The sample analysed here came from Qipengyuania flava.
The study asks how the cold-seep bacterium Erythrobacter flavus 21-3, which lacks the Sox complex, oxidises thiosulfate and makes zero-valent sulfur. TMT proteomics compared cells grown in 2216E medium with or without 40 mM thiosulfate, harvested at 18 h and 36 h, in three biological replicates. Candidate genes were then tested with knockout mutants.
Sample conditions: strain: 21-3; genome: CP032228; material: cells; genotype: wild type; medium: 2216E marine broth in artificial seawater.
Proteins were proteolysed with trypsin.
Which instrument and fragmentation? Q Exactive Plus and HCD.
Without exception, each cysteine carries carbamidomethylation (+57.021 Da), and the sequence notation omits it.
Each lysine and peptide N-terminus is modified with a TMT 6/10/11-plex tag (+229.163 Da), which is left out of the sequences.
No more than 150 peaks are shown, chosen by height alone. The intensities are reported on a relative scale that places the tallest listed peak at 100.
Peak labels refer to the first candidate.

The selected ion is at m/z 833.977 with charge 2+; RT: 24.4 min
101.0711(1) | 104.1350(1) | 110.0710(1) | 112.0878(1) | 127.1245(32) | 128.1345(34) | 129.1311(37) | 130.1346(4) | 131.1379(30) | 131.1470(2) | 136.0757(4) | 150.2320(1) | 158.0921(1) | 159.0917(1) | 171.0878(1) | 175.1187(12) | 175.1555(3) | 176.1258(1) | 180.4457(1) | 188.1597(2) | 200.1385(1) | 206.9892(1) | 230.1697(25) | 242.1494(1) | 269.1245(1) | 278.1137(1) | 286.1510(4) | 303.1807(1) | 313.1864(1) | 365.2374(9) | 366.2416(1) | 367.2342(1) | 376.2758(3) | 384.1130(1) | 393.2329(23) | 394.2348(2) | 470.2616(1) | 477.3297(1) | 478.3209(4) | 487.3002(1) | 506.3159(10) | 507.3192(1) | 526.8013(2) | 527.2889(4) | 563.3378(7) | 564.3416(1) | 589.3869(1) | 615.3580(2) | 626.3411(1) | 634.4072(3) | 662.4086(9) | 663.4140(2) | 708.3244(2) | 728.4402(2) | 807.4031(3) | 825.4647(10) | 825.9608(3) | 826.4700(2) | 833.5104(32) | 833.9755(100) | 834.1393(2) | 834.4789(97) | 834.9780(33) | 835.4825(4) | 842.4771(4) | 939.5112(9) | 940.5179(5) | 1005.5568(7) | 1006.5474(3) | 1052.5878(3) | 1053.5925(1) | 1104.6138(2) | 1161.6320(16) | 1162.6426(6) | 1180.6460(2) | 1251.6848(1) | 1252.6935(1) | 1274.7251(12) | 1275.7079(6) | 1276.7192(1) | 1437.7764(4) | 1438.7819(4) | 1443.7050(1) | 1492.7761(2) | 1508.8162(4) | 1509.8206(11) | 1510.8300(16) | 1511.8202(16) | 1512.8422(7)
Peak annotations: y1 +R (175.1187), y2 +Q (303.1807), y4 +AI (487.3002), y5 +Q (615.3580), y6 +I (728.4402), y7 +N (842.4771), y8 +Y (1005.5568), y9 +V (1104.6138), y10 +G (1161.6320), y11 +I (1274.7251), b1 +Y (393.2329), b2 +I (506.3159), b3 +G (563.3378), b4 +V (662.4086), b5 +Y (825.4647), b6 +N (939.5112), b7 +I (1052.5878), b8 +Q (1180.6460), b9 +A (1251.6848), y1-NH3 (158.0921), y2-NH3 (286.1510), a1 (365.2374), a2 (478.3209), a4 (634.4072), precursor++ (833.9755), IQ internal (242.1494), YN internal (278.1137), IQA internal (313.1864), imm. Q (101.0711), imm. R-NH3 (112.0878), imm. Y (136.0757), cleaved tag (230.1697), reporter (127.1245), reporter (128.1345), reporter (129.1311), reporter (130.1346), reporter (131.1379), reporter (131.1470), a1 13C (366.2416), b1 13C (394.2348), b2 13C (507.3192), b3 13C (564.3416), b4 13C (663.4140), b5 13C (826.4700), precursor++ 13C (834.4789), precursor++ 13C2 (834.9780), precursor++ 13C3 (835.4825), b6 13C (940.5179), b7 13C (1053.5925), y10 13C (1162.6426), b9 13C (1252.6935)
Putative peptide: YIGVYNIQAIQR (near certain)
Modifications: only the fixed ones
Calculated mass: 1665.9405 Da
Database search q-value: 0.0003
Order not shown by the fragments: none